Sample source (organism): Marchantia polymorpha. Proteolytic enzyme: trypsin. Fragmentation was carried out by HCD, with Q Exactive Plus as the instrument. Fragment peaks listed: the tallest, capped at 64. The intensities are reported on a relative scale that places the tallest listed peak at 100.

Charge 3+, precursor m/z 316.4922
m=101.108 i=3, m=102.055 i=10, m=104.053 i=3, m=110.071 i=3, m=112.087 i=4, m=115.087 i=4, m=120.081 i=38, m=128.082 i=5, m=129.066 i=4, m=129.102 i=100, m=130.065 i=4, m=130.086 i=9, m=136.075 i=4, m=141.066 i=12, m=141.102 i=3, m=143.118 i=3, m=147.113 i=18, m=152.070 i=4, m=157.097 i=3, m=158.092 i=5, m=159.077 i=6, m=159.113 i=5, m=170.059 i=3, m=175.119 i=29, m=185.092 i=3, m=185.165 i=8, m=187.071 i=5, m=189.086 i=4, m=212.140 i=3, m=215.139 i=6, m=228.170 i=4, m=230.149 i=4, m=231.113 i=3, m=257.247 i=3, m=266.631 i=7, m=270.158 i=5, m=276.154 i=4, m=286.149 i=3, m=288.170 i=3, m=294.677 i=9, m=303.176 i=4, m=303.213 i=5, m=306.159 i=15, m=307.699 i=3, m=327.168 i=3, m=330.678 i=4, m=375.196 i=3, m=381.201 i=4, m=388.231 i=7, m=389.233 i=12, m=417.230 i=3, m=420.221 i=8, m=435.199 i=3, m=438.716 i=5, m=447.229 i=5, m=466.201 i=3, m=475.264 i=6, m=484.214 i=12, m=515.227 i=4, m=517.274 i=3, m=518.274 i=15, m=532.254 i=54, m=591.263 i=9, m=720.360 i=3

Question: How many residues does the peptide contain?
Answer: The peptide is 8 residues long.

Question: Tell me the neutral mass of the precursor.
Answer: 946.455 Da. Working: subtract the proton mass 1.00728 from the m/z, then multiply by 3.

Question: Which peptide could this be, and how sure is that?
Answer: ADTKPEMR (99%)

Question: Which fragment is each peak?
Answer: 101.108 is imm(K), 102.055 is imm(E), 104.053 is imm(M), 112.087 is imm(R-NH3), 158.092 is y1-NH3, 159.077 is a2, 175.119 is y1, 187.071 is b2, 266.631 is y4²⁺, 306.159 is y2, 330.678 is y5²⁺, 381.201 is y6²⁺, 435.199 is y3, 438.716 is y7²⁺, 515.227 is y4-NH3, 532.254 is y4

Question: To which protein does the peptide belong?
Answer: C2 domain-containing protein (Mp_7g07580, A0AAF6BX52), residues 1686 to 1693; the same sequence is also encoded elsewhere (other genes: 1).

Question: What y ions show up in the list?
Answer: y1, y2, y3, y4, y5, y6 and y7.

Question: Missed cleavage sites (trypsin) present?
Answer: No missed cleavages.